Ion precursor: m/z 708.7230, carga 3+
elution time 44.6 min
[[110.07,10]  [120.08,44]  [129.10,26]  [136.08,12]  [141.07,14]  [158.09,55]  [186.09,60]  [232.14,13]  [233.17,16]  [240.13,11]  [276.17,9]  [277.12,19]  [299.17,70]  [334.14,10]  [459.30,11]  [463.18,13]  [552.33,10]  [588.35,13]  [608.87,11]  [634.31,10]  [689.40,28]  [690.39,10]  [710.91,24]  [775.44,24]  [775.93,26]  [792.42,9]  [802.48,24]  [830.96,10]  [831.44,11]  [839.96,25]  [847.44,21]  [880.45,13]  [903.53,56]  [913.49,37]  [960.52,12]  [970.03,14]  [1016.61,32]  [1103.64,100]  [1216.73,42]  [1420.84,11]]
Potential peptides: {"NALFEEGFISLTLTEVKGR": "99%"}
Modifications: none
Mass error: +9.8 ppm
Intensity explained: 81%
Backbone bonds with an ion: 14 of 18
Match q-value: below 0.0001
Protein match: Nitrogen regulatory protein P-II (glnB, Q6M151)
Protein positions: 18-36
Observed mass: 2123.147 Da
Explained peaks: 1103.64 [y10], 299.17 [b3], 186.09 [b2], 903.53 [y8], 158.09 [a2], 120.08 [immonium F], 1216.73 [y11], 913.49 [y16++], 1016.61 [y9], 689.40 [y6], 775.93 [y14++ M+1], 839.96 [y15++], 775.44 [y14++], 802.48 [y7], 710.91 [y13++], 277.12 [int(FE)], 970.03 [y17++], 463.18 [int(FEEG)], 588.35 [y5], 232.14 [y2], 459.30 [y4], 831.44 [y15-NH3++], 608.87 [y11++], 830.96 [y15-H2O++], 334.14 [int(EGF)], 552.33 [y10++]

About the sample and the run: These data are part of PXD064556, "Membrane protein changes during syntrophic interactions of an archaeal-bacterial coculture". The study's record names Nitratidesulfovibrio vulgaris str. Hildenborough and Methanococcus maripaludis S2. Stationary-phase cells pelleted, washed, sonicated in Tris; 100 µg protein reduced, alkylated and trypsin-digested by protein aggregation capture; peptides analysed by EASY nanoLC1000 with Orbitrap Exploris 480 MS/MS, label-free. Recorded for this sample: treatment: monoculture; material: whole cells; medium: CCMA medium, anaerobic, 37 °C; time: stationary phase. Digestion was done with trypsin. The spectra come from Orbitrap Exploris 480, and fragmentation was by HCD.